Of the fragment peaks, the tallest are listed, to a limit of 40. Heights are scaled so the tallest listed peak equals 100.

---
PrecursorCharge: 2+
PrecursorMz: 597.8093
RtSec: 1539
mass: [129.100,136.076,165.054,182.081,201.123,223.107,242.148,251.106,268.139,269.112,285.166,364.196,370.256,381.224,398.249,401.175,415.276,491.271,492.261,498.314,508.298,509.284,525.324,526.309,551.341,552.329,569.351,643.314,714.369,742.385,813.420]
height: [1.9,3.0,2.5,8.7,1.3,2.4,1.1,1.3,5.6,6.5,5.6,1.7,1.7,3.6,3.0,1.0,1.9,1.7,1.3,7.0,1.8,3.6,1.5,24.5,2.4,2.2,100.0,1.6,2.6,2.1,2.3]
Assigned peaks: 182.081 is y_1, 269.112 is y_2, 401.175 is b_5, 643.314 is b_7, 742.385 is b_8, 813.420 is b_9, 136.076 is imm(Y)
Candidates:
* ASGNAKNVALSY	probable
Chemical formula: C51H83N15O18
Theoretical neutral mass: 1193.6041 Da
Error: -0.0 ppm
Cleavages seen: 6 of 11
Protein match: Ketol-acid reductoisomerase (NADP(+)) (ilvC, Q9HVA2)
Position in protein: 156-167
Observed mass: 1193.604 Da
Cleavage: one end was not made by the enzyme

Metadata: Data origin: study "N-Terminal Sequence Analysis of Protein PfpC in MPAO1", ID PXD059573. The sample analysed here came from Pseudomonas aeruginosa PAO1. Experimental condition: strain: MPAO1; extract: in-gel protease digest. For digestion, chymotrypsin was used. Analysis was carried out on Q Exactive HF.